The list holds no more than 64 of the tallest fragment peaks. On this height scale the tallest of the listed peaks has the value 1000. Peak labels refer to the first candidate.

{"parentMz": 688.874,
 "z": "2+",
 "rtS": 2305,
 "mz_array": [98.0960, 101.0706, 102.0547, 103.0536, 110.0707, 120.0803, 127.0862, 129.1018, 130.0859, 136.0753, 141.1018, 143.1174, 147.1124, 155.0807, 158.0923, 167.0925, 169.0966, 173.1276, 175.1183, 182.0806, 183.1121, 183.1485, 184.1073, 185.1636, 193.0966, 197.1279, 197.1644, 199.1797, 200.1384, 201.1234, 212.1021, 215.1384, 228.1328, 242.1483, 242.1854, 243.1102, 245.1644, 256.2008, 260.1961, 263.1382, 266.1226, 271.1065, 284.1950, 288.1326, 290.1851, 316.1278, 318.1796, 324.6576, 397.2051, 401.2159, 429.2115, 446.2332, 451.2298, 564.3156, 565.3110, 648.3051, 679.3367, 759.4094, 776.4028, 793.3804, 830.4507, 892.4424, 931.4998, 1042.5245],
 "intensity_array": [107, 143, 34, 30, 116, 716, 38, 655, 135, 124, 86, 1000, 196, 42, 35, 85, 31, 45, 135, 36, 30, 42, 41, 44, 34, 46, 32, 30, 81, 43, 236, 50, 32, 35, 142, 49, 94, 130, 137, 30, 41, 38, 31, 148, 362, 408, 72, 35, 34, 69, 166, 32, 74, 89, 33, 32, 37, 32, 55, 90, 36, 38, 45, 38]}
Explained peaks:
mz,ion
147.1124,y1
260.1961,y2
759.4094,y6
830.4507,y7
931.4998,y8
318.1796,b2
446.2332,b3
129.1018,y1-H2O
130.0859,y1-NH3
242.1854,y2-H2O
1042.5245,y9-NH3
429.2115,b3-NH3
143.1174,a1
290.1851,a2
242.1483,LQ internal
101.0706,immonium Q
102.0547,immonium E
120.0803,immonium F
Putative peptide: (cam)-LFQTALQEEIK
Probability correct: 45%

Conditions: Sample conditions: genotype: wild type. The protease here was trypsin. Precursors were fragmented using HCD.